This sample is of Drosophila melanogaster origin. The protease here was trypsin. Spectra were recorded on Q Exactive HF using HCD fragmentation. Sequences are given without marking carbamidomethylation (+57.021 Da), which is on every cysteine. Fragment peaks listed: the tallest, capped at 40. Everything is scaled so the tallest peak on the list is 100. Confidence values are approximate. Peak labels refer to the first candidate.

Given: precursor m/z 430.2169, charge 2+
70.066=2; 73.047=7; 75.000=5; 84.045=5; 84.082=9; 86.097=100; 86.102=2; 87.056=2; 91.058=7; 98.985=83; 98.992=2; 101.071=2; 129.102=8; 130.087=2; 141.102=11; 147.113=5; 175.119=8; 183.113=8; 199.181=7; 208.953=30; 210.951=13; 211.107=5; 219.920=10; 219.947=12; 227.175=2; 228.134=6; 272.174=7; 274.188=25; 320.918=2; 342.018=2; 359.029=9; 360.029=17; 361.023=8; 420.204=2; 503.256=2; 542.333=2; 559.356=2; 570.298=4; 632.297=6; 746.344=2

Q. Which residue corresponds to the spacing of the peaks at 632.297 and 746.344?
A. The gap is 114.047, which matches asparagine (N), residue mass 114.043.

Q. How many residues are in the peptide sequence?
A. The peptide has 7 residues.

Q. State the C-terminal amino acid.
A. Arginine [R].

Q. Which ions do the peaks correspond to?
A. 175.119 = y1, 274.188 = y2, 503.256 = y4, 632.297 = y5, 746.344 = y6, 228.134 = b2, 211.107 = b2-NH3, 84.045 = E-H2O immonium, 86.097 = L/I immonium, 87.056 = N immonium

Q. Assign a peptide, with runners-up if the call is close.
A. LNENDVR (99%)

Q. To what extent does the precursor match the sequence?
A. Using the theoretical m/z of 430.2170, one obtains an error of -0.3 ppm.

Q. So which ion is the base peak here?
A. m/z 86.097 = L/I immonium; the immonium ion of leucine or isoleucine.